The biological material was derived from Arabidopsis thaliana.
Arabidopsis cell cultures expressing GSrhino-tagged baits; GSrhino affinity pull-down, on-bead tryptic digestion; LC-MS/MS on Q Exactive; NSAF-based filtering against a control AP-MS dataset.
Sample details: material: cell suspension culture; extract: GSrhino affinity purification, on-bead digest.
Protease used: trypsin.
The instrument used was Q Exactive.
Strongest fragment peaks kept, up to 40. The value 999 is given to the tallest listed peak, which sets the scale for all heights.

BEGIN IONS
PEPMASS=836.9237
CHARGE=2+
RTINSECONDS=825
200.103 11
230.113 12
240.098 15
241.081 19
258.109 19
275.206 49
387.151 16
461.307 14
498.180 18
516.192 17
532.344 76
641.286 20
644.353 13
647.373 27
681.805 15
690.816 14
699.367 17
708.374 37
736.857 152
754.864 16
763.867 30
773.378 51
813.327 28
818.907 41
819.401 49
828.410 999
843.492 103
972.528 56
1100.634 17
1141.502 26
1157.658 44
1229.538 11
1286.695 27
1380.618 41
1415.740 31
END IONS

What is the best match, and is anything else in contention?
QEEEGKEPVDASVKK (very high)

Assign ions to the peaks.
- 230.113: a2
- 240.098: b2-H2O
- 241.081: b2-NH3
- 258.109: b2
- 275.206: y2
- 387.151: b3
- 461.307: y4
- 498.180: b4-H2O
- 516.192: b4
- 532.344: y5
- 641.286: b12-H2O++
- 647.373: y6
- 690.816: b13-H2O++
- 699.367: y13-H2O++
- 708.374: y13++
- 754.864: b14-H2O++
- 763.867: b14++
- 813.327: b7-NH3
- 828.410: prec-NH3++
- 843.492: y8
- 972.528: y9
- 1100.634: y10
- 1141.502: b10
- 1157.658: y11
- 1286.695: y12
- 1380.618: b13-H2O
- 1415.740: y13

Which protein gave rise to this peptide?
Nucleolar protein 56 (At1g56110, A0A178WNA8), residues 433 to 447.

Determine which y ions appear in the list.
y2, y4, y5, y6, y8, y9, y10, y11, y12 and y13.